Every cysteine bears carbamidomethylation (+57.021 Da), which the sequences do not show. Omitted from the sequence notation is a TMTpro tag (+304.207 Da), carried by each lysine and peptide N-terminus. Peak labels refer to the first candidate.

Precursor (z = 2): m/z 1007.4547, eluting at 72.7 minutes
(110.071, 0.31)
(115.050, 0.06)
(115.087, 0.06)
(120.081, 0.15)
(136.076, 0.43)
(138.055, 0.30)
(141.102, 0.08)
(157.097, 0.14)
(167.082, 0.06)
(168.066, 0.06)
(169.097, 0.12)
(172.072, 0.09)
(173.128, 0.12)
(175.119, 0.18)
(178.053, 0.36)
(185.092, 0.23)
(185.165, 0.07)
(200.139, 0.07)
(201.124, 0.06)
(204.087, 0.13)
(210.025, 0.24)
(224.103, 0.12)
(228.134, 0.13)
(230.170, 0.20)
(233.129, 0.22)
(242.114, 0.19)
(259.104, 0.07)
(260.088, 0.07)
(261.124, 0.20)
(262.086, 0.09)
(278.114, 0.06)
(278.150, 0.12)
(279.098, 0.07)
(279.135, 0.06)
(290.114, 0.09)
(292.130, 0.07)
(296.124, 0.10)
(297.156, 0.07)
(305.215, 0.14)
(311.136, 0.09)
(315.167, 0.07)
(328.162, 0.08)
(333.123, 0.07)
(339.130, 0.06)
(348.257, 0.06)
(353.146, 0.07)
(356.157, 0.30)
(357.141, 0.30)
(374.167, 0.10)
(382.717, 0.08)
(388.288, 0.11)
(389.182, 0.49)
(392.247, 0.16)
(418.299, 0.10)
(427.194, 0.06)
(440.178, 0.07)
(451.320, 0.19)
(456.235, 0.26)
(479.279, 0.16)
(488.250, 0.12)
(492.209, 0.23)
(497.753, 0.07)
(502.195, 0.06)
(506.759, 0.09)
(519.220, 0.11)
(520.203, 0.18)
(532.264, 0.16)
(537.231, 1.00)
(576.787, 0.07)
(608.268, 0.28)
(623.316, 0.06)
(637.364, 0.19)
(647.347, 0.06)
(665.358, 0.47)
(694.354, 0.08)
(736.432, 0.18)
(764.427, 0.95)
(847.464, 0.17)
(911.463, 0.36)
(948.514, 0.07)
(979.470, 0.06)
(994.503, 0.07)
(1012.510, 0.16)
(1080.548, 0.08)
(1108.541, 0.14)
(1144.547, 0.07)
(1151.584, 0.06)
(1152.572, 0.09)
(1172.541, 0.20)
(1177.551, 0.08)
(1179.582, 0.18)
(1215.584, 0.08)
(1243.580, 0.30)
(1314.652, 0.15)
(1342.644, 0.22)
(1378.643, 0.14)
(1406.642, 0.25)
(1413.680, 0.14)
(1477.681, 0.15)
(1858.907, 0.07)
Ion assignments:
m/z 296.124: y2 +NY
m/z 353.146: y3 +G
m/z 440.178: y4 +S
m/z 537.231: y5 +P
m/z 608.268: y6 +A
m/z 392.247: b1 +S
m/z 479.279: b2 +S
m/z 665.358: b3 +W
m/z 764.427: b4 +V
m/z 911.463: b5 +M[Oxidation]
m/z 1012.510: b6 +T
m/z 1172.541: b7 +C
m/z 1243.580: b8 +A
m/z 1406.642: b9 +Y
m/z 1477.681: b10 +A
m/z 278.114: y2-18
m/z 279.098: y2-17
m/z 519.220: y5-18
m/z 520.203: y5-17
m/z 647.347: b3-18
m/z 847.464: b5-64
m/z 948.514: b6-64
m/z 994.503: b6-18
m/z 1108.541: b7-64
m/z 1179.582: b8-64
m/z 1342.644: b9-64
m/z 1413.680: b10-64
m/z 637.364: a3
m/z 736.432: a4
m/z 1144.547: a7
m/z 1215.584: a8
m/z 1378.643: a9
m/z 224.103: int PSG-18
m/z 242.114: int PSG
m/z 259.104: int SGN
m/z 333.123: int TCA
m/z 356.157: int PSGN
m/z 136.076: imm(Y)
m/z 305.215: intact tag
Likeliest peptide: SSWVM[Oxidation]TCAYAPSGNY
Conf.: very strong, 99%
Next best: nothing close
PTMs: oxidation on M5
Formula: C82[13C]7H129N19[15N]2O28S2
Bond coverage: 13 of 14
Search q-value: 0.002
Specificity: one end was not made by the enzyme

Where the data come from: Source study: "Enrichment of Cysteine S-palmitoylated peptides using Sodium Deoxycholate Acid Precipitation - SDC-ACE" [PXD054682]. Organisms in this study: Acyrthosiphon pisum and Mus musculus. Recorded for this sample: material: tissue membrane protein fraction (pooled TMT mix of six tissues); tmt channels: kidney, heart, brain, liver, brown adipose tissue, white adipose tissue (2 replicates each), tissue mixture; extract: SDC-ACE enriched de-palmitoylated peptides; method: TMTpro labelling, high pH RP fractionation, Orbitrap Exploris 480, HCD; fraction: high pH fraction 05. The proteins had been digested by trypsin. For these spectra the fragmentation method was HCD.